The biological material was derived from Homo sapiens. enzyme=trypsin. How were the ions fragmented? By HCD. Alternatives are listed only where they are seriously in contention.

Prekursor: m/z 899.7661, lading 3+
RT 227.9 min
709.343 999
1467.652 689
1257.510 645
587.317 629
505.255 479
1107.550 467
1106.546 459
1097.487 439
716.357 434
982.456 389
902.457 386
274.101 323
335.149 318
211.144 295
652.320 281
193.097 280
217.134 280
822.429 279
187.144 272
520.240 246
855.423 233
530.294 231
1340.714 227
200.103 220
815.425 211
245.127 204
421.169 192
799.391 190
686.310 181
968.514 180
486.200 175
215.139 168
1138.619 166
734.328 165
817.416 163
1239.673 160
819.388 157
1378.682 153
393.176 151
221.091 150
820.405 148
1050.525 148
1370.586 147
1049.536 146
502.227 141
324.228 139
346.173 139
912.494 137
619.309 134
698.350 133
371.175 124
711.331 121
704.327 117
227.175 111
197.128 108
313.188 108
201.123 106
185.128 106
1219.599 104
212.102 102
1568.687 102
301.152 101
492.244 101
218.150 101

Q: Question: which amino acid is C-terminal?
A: Arginine (R).

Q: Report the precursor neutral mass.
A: The neutral mass is 2696.276 Da, from (m/z − 1.00728) × 3.

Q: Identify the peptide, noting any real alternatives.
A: GYTN[+0.9840]GPILLAQTPIC[+57.0215]DC[+57.0215]LGFGIC[+57.0215]R
How sure: almost certain
Other possibilities: none found

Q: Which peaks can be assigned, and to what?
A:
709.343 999 y6+
1467.652 689 y12+
1257.510 645 y10+
587.317 629 ?
505.255 479 y4+
1107.550 467 ?
1106.546 459 ?
1097.487 439 y9+
716.357 434 ?
982.456 389 y8+
902.457 386 ?
274.101 323 internal-TN[+0.9840]G
335.149 318 y2+
211.144 295 internal-PI
652.320 281 y5+
193.097 280 a2+
217.134 280 ?
822.429 279 y7+
187.144 272 ?
520.240 246 ?
855.423 233 ?
530.294 231 ?
1340.714 227 ?
200.103 220 internal-AQ
815.425 211 ?
245.127 204 ?
421.169 192 ?
799.391 190 b8-H2O+
686.310 181 b7-H2O+
968.514 180 ?
486.200 175 internal-PIC[+57.0215]D
215.139 168 ?
1138.619 166 ?
734.328 165 y12++
817.416 163 b8+
1239.673 160 ?
819.388 157 ?
1378.682 153 ?
393.176 151 ?
221.091 150 b2+
820.405 148 ?
1050.525 148 ?
1370.586 147 y11+
1049.536 146 ?
502.227 141 ?
324.228 139 internal-PIL
346.173 139 ?
912.494 137 b9-H2O+
619.309 134 ?
698.350 133 ?
371.175 124 internal-PIC[+57.0215]
711.331 121 ?
704.327 117 b7+
227.175 111 internal-IL
197.128 108 ?
313.188 108 internal-LAQ
201.123 106 ?
185.128 106 internal-LA
1219.599 104 ?
212.102 102 ?
1568.687 102 y13+
301.152 101 internal-AQT
492.244 101 ?
218.150 101 ?

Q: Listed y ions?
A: y2, y4, y5, y6, y7, y8, y9, y10, y11, y12 and y13.

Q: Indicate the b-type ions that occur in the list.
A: b2, b7 and b8.

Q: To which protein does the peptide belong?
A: Polynucleotide 5'-hydroxyl-kinase NOL9 (NOL9, Q5SY16), residues 589 to 612.

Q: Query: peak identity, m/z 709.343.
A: The ion y6+ accounts for m/z 709.343: the last 6 residues (GFGICR), charge 1+.